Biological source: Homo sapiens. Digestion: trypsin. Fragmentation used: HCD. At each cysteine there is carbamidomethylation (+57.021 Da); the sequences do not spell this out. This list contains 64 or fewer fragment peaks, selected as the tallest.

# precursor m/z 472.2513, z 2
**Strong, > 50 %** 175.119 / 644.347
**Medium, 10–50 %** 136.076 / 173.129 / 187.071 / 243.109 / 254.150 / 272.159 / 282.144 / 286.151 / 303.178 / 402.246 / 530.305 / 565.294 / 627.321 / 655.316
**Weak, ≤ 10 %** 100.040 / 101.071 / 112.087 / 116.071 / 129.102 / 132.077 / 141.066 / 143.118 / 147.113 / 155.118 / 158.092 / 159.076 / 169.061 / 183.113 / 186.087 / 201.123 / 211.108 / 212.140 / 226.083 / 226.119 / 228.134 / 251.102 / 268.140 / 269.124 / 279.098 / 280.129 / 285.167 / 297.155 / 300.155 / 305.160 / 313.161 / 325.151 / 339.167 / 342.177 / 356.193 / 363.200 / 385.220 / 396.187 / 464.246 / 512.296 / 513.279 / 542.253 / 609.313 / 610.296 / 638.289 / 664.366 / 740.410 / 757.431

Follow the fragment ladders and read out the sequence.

Precursor m/z = 472.2513, charge = 2+, neutral mass = 942.488 Da.

With water plus a proton (19.018) as the starting point, the y ladder from the C-terminus reads:
y1 175.119: +156.101 = R
y2 303.178: +128.059 = Q
y3 402.246: +99.068 = V
y4 530.305: +128.059 = Q
y5 644.347: +114.042 = N
y6 757.431: +113.084 = L/I
The last y ion falls 186.06 short of MH+, which corresponds to a gap that may be W, or A + D, or E + G (this step gives no order)

Stepping through the b ions from the N-terminus, beginning from a proton (1.007):
b1 100.040: +99.033 = G with the terminal +42.01
b2 187.071: +87.031 = S
b3 300.155: +113.084 = L/I
b5 542.253: +242.098 = a gap that may be N + Q (this step gives no order)
Step from the last b ion to MH+ less water: 383.23 = unidentified residues

So the match is [+42.0106]-GSLNQVQR, and its mass works out to 942.488 Da. The ladders do not distinguish L from I.

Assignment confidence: 99%
Fragment assignments: {"100.040": "b1", "101.071": "imm Q", "112.087": "imm R-17", "158.092": "y1-17", "159.076": "a2", "169.061": "b2-18", "173.129": "SL-28 internal", "175.119": "y1", "183.113": "SL-18 internal", "187.071": "b2", "201.123": "SL internal", "228.134": "LN internal", "243.109": "NQ internal", "272.159": "a3", "282.144": "b3-18", "285.167": "y2-18", "286.151": "y2-17", "300.155": "b3", "303.178": "y2", "342.177": "NQV internal", "356.193": "LNQ internal", "385.220": "y3-17", "396.187": "b4-18", "402.246": "y3", "512.296": "y4-18", "513.279": "y4-17", "530.305": "y4", "542.253": "b5", "627.321": "y5-17", "644.347": "y5", "740.410": "y6-17", "757.431": "y6"}